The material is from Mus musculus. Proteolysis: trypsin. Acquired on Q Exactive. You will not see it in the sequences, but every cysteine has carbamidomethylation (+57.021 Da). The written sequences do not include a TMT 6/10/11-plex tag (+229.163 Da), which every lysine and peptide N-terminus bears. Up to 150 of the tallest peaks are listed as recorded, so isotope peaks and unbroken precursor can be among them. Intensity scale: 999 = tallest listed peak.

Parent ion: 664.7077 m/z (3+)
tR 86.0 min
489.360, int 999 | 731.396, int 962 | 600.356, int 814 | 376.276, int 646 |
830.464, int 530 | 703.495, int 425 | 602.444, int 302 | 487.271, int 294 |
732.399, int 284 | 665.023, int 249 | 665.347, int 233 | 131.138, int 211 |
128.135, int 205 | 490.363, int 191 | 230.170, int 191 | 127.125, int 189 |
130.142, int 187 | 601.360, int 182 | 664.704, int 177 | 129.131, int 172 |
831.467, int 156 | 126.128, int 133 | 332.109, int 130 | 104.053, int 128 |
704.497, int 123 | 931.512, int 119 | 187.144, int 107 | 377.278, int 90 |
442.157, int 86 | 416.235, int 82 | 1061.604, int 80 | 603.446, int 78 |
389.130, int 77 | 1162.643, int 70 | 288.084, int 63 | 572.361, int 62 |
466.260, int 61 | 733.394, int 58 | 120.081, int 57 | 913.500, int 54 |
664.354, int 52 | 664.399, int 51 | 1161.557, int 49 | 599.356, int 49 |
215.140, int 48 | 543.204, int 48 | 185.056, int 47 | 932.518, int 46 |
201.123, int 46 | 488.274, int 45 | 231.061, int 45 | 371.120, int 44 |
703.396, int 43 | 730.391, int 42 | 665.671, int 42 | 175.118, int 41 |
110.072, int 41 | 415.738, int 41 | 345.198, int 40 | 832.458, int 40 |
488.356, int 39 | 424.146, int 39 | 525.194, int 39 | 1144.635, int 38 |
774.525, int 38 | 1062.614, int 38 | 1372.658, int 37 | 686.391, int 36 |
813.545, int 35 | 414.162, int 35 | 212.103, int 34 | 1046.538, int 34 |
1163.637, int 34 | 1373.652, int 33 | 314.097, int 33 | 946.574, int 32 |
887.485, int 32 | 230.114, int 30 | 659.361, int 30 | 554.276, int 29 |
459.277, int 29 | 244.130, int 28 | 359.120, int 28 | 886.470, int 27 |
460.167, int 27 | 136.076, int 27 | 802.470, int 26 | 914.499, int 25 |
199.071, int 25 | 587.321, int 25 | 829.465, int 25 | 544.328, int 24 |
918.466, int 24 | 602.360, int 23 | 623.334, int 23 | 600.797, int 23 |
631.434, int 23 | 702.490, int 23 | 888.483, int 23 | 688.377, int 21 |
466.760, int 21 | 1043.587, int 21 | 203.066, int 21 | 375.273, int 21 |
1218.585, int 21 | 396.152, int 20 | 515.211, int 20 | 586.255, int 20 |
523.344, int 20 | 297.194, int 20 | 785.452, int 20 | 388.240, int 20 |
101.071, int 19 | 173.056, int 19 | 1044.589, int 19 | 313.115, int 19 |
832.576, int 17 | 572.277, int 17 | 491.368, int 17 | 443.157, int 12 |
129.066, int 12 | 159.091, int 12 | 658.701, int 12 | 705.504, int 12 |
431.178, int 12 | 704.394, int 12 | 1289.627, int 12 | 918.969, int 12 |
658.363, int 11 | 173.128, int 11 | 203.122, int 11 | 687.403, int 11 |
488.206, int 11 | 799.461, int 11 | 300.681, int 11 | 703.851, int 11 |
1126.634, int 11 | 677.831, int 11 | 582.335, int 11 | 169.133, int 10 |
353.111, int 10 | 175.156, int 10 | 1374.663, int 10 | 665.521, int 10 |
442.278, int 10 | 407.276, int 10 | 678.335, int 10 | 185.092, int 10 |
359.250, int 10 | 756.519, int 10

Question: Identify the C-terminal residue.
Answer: K = lysine.

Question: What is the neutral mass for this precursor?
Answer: Neutral mass = 3 × (m/z − 1.00728) = 1991.101 Da.

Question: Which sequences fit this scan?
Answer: DAALMVTN[Deamidated]DGATILK, 0.99

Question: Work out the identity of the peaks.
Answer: int GA-28 at 101.071, imm. M at 104.053, tag reporter at 126.128, tag reporter at 127.125, tag reporter at 128.135, int GA at 129.066, tag reporter at 129.131, tag reporter at 130.142, tag reporter at 131.138, int DG at 173.056, int VT-28 at 173.128, int TI-28 at 187.144, int VT at 201.123, int N[Deamidated]D-28 at 203.066, int GAT-18 at 212.103, int TI at 215.140, int GAT at 230.114, cleaved tag at 230.170, int N[Deamidated]D at 231.061, int N[Deamidated]DG at 288.084, int TN[Deamidated]D-18 at 314.097, int TN[Deamidated]D at 332.109, b1 at 345.198, int N[Deamidated]DGA at 359.120, y1-17 at 359.250, y1 at 376.276, y1 M+1 at 377.278, a2 at 388.240, int TN[Deamidated]DG at 389.130, y6-18^2 at 407.276, b2 at 416.235, int VTN[Deamidated]D at 431.178, a3 at 459.277, b3 at 487.271, b3 M+1 at 488.274, y2 at 489.360, y2 M+1 at 490.363, y2 M+2 at 491.368, a4 at 572.361, b4 at 600.356, b4 M+1 at 601.360, b4 M+2 at 602.360, y3 at 602.444, y3 M+1 at 603.446, prec^3 at 664.704, y11-17^2 at 688.377, a5 at 703.396, y4 at 703.495, a5 M+1 at 704.394, y4 M+1 at 704.497, y4 M+2 at 705.504, b5 at 731.396, b5 M+1 at 732.399, y5-18 at 756.519, y5 at 774.525, a6 at 802.470, y6-18 at 813.545, b6 at 830.464, b6 M+1 at 831.467, b7-18 at 913.500, b7-18 M+1 at 914.499, b7 at 931.512, b7 M+1 at 932.518, y7 at 946.574, y8-18 at 1043.587, y8-18 M+1 at 1044.589, b8 at 1046.538, y8 at 1061.604, y8 M+1 at 1062.614, y9-18 at 1144.635, b9 at 1161.557, y9 at 1162.643, y9 M+1 at 1163.637, b10 at 1218.585, b11 at 1289.627, b12-18 at 1372.658, b12-18 M+1 at 1373.652, b12-18 M+2 at 1374.663

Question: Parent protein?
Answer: T-complex protein 1 subunit beta (Cct2, P80314), residues 58 to 72.